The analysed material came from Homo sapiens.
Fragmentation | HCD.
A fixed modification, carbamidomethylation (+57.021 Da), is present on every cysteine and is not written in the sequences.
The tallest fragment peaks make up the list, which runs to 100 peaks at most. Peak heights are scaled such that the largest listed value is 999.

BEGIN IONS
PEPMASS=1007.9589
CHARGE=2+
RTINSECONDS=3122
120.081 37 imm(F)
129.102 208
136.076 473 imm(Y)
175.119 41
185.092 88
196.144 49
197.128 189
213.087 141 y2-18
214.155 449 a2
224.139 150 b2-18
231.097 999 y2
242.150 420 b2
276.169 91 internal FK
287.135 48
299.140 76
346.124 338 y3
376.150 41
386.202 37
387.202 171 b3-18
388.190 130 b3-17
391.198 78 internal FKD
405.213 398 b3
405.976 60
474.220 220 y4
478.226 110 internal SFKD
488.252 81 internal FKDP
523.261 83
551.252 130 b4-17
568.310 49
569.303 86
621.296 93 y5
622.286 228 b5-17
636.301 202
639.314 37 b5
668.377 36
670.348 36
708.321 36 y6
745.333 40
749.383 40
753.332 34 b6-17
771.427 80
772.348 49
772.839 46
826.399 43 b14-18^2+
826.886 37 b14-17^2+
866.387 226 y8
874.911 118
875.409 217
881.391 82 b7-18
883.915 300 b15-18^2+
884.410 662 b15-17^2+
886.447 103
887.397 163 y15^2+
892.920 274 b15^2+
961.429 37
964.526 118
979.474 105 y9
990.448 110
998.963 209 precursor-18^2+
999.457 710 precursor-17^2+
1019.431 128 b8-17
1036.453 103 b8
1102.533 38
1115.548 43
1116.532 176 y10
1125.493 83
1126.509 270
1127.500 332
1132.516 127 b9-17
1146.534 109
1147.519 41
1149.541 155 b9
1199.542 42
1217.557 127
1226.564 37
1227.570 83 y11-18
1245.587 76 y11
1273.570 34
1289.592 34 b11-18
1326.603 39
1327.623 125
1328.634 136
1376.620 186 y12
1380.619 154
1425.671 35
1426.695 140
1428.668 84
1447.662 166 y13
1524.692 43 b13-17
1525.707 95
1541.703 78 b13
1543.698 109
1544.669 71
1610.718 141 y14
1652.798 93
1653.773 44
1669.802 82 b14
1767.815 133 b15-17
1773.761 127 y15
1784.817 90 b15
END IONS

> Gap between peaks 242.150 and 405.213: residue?
The peaks are 163.063 apart, matching tyrosine (Y) with residue mass 163.063.

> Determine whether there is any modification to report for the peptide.
No, none to report.

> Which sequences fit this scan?
QLYYAMEHLGTSFKDPD (90%)

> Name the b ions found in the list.
b2, b3, b5, b8, b9, b13, b14 and b15.

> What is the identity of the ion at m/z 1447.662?
The peak at m/z 1447.662 belongs to y13, i.e. the last 13 residues (AMEHLGTSFKDPD), charge 1+.

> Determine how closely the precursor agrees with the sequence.
Since the calculated m/z is 1007.9644, the error works out to -5.4 ppm.

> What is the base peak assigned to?
The ion at m/z 231.097 is y2, corresponding to the last 2 residues (PD), charge 1+.